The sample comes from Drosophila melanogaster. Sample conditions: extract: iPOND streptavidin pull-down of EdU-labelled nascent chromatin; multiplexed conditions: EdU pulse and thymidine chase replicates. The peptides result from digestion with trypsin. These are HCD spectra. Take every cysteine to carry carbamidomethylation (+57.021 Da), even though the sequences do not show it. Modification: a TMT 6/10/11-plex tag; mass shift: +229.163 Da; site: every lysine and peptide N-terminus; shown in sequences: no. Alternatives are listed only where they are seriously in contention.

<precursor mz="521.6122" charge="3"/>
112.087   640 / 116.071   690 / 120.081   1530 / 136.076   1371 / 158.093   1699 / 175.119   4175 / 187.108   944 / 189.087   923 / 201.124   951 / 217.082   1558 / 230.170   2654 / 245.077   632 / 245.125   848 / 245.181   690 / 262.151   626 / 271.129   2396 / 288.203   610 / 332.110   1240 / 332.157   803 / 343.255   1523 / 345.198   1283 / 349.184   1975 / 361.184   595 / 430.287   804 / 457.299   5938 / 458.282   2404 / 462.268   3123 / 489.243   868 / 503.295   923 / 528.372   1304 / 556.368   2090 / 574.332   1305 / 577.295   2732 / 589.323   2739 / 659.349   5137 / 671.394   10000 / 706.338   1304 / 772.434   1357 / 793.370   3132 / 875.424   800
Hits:
  LNVDVSEDISSR | 0.99
Modifications: only the fixed ones
Precursor mass error: -0.2 ppm
Bond coverage: 11 of 11
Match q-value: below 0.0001
Protein: Eukaryotic translation initiation factor 4G1, isoform B (eIF4G1, A8DZ29)
Location: 796-807
Taxon: Drosophila melanogaster
Observed mass: 1561.815 Da
Explained peaks: 671.394 is b4, 457.299 is b2, 175.119 is y1, 793.370 is y7, 462.268 is y4, 577.295 is y5, 230.170 is tag ion, 556.368 is b3, 349.184 is y3, 158.093 is y1-NH3, 217.082 is int(SE), 343.255 is b1, 528.372 is a3, 706.338 is y6, 332.110 is int(SED), 201.124 is int(IS), 187.108 is int(VS), 189.087 is int(SE-CO), 245.125 is y2-NH3, 332.157 is y3-NH3, 112.087 is imm R-NH3, 245.077 is int(ED), 262.151 is y2